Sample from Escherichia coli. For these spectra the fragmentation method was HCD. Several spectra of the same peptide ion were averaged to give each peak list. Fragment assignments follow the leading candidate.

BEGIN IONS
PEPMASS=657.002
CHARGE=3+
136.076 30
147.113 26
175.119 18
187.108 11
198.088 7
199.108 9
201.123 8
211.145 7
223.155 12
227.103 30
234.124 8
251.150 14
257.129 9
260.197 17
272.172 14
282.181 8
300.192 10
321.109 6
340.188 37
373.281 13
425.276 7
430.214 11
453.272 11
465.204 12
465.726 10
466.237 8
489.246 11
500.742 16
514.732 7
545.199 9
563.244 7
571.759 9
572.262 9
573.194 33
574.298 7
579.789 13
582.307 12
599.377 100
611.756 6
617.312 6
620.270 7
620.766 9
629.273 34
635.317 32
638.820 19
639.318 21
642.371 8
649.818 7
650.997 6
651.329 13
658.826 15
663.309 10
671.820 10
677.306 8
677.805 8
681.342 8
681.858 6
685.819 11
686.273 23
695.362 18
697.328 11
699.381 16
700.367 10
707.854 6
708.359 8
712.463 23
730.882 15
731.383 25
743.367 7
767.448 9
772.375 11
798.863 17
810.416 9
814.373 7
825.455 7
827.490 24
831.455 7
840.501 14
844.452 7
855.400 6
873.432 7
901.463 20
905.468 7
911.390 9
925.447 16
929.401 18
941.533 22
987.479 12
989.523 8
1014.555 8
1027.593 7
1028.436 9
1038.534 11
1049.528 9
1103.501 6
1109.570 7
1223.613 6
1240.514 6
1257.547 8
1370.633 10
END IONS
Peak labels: y1 = 147.113, y2 = 260.197, y3 = 373.281, y5 = 599.377, y5 2+ = 300.192, y6 = 712.463, y7 = 827.490, y8 = 941.533, y11 2+ = 642.371, b2 = 321.109, b4 = 573.194, b5 = 686.273, b6 = 814.373, b7 = 929.401, b7 2+ = 465.204, b9 2+ = 571.759, b10 = 1257.547, b10 2+ = 629.273, b11 = 1370.633, b11 2+ = 685.819, b13 2+ = 798.863, b14 2+ = 855.400, b7-H2O = 911.390, b9-NH3 2+ = 563.244, b10-NH3 = 1240.514, b10-H2O 2+ = 620.270, b10-NH3 2+ = 620.766, b11-NH3 2+ = 677.306, a4 = 545.199, p-H2O 3+ = 650.997, p-NH3 3+ = 651.329, internal-PE-CO = 199.108, internal-LP = 211.145, internal-HI-CO = 223.155, internal-PE = 227.103, internal-HI = 251.150, internal-LPE = 340.188, internal-LPEL = 453.272, Imm-Y = 136.076, b9 2+ 13C = 572.262, b11-NH3 2+ 13C = 677.805
Possible peptides: {"(+27.99)-EYDHIKDVNDLPELLK": "99%"}
Mods: formylation on the N-terminus; Molecular formula: C88H137N21O30; Calculated mass: 1967.9840 Da; Bonds covered: 12 of 15; Organism: Escherichia coli